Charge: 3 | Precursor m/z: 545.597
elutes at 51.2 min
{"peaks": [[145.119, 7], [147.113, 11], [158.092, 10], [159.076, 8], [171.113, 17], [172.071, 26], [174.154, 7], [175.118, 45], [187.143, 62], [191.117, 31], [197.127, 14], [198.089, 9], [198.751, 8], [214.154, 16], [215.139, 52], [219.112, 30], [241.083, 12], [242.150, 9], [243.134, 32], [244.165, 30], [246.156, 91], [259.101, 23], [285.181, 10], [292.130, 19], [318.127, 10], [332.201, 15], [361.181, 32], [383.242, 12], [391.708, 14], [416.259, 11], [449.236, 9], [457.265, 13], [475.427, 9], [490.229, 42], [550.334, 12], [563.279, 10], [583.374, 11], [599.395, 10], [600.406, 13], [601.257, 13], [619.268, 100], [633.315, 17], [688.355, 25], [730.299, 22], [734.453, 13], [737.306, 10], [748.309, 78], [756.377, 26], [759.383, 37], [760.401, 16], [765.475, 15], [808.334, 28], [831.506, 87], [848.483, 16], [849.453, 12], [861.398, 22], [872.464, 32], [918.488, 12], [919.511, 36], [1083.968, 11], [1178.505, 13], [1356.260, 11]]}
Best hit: TLLETSELEEEDAR
Probability correct: 0.99
Theoretical neutral mass: 1633.7683 Da | Intensity explained: 47% | Bonds covered: 9 of 13 | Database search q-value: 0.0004 | Order taken from the database: T1-L2, L3-E4, T5-E7
Peaks accounted for:
175.118,y1 +R
246.156,y2 +A
361.181,y3 +D
490.229,y4 +E
619.268,y5 +E
748.309,y6 +E
861.398,y7 +L
1178.505,y10 +TSE
215.139,b2 +TL
457.265,b4 +LE
158.092,y1-NH3
601.257,y5-H2O
730.299,y6-H2O
197.127,b2-H2O
756.377,b7-H2O
187.143,a2
243.134,int LE
318.127,int ETS

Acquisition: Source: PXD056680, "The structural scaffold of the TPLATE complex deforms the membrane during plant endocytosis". Taxon: Arabidopsis thaliana. The proteins were cleaved with trypsin.